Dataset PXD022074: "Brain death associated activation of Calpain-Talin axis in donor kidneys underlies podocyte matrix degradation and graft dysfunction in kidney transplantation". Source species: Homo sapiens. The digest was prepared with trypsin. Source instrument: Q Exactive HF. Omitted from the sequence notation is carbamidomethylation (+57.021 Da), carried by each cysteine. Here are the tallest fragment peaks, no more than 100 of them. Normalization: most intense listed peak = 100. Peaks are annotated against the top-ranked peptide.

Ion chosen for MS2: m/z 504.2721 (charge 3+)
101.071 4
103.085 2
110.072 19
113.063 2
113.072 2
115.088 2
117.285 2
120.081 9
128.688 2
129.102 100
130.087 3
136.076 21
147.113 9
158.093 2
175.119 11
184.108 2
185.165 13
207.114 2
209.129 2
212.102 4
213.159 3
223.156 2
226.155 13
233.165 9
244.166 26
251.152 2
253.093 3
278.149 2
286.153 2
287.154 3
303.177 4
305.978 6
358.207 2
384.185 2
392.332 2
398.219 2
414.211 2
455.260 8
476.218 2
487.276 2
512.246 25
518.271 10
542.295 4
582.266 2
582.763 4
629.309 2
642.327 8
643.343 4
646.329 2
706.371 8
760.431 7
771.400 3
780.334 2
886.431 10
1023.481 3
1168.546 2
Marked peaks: 101.07 -> immonium Q, 110.07 -> immonium H, 120.08 -> immonium F, 129.10 -> y1-H2O, 130.09 -> y1-NH3, 147.11 -> y1, 226.16 -> y2-H2O, 244.17 -> y2, 358.21 -> y3, 398.22 -> int(FIH), 455.26 -> y4, 512.25 -> y9++, 542.30 -> y5, 642.33 -> y11++, 643.34 -> y6, 706.37 -> y12++, 771.40 -> y7, 886.43 -> y8, 1023.48 -> y9
Match: VKFIHDQTSPNPK
Probability: 0.99
Calculated monoisotopic mass: 1509.7940 Da
Mass error: +0.3 ppm
Bond coverage: 11 of 12
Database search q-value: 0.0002
Species: Homo sapiens
Measured neutral mass: 1509.794 Da